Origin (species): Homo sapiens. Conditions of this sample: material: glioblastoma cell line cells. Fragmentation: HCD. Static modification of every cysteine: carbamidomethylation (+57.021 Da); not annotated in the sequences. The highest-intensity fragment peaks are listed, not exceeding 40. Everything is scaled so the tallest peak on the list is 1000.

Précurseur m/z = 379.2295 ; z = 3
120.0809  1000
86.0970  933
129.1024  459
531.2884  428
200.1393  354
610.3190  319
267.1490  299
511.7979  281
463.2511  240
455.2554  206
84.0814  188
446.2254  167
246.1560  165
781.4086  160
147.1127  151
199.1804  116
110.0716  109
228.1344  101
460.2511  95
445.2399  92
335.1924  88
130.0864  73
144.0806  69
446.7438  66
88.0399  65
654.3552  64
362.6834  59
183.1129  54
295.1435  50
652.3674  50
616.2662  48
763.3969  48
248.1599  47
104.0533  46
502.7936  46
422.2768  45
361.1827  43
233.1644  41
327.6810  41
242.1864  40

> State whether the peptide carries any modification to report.
Modifications to report: none.

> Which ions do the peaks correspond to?
147.1127 = y1, 422.2768 = y3, 652.3674 = y5, 781.4086 = y6, 455.2554 = y7^2, 511.7979 = y8^2, 129.1024 = y1-H2O, 130.0864 = y1-NH3, 763.3969 = y6-H2O, 446.7438 = y7-NH3^2, 502.7936 = y8-H2O^2, 199.1804 = a2, 242.1864 = internal LK, 84.0814 = immonium K-NH3, 86.0970 = immonium L/I, 120.0809 = immonium F

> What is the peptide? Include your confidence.
ILKETEFKK (prob. 99%)

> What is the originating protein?
Epidermal growth factor receptor (EGFR, P00533), residues 706 to 714.